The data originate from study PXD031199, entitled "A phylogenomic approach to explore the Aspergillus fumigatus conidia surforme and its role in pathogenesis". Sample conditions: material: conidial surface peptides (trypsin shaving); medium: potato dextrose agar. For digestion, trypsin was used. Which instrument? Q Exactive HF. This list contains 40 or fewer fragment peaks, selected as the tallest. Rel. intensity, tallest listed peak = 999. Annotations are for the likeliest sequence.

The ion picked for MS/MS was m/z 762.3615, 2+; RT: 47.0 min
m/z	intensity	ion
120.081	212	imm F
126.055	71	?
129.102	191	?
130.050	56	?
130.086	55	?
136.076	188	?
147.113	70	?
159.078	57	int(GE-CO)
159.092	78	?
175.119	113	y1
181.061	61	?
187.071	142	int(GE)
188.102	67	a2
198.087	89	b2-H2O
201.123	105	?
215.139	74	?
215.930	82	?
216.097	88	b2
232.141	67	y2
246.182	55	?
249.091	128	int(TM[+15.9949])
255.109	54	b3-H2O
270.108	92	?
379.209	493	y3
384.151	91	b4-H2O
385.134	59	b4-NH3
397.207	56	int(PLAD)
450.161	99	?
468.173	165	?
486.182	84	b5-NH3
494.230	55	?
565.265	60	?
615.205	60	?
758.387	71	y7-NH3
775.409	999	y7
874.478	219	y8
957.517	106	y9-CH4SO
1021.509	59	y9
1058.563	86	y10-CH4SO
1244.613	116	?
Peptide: QSGETM[+15.9949]VPLADFGR (0.99)
PTMs: oxidation on M6
Formula: C64H102N18O23S
Mass error: -0.1 ppm
Share of listed intensity explained: 66%
Bonds covered: 7 of 13
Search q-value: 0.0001
Residues the ladder does not order: Q1-S2, G3-T5, P8-D11